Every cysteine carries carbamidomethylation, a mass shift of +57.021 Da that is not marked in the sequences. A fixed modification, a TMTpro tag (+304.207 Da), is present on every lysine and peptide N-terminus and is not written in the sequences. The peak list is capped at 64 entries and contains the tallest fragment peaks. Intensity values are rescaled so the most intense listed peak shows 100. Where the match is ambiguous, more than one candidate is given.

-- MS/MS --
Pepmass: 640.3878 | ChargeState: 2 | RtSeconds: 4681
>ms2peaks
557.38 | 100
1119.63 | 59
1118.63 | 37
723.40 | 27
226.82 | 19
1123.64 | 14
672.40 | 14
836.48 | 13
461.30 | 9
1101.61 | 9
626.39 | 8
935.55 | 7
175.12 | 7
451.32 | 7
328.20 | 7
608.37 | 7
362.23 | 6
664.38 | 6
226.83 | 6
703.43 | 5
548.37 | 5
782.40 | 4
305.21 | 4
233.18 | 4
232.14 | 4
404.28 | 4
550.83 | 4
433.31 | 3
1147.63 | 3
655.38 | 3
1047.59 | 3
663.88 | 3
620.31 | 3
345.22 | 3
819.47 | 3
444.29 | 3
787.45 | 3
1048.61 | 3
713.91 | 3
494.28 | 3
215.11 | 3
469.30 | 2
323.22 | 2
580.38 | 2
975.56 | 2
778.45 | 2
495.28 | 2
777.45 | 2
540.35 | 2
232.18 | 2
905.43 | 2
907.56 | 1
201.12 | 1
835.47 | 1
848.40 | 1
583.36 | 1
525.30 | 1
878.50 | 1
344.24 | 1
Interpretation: GVFN[Deamidated]LVLGR, firm, 99%
Modified residues: deamidation on N4 | Error: -0.8 ppm | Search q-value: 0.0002
What each peak is: 175.12 [y1], 232.14 [y2], 345.22 [y3], 444.29 [y4], 557.38 [y5], 672.40 [y6], 819.47 [y7], 362.23 [b1], 461.30 [b2], 608.37 [b3], 723.40 [b4], 836.48 [b5], 935.55 [b6], 215.11 [y2-NH3], 328.20 [y3-NH3], 540.35 [y5-NH3], 655.38 [y6-NH3], 433.31 [a2], 580.38 [a3], 907.56 [a6], 305.21 [intact tag]

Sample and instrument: Proteins were subjected to digestion with trypsin. The instrument was Orbitrap Fusion Lumos.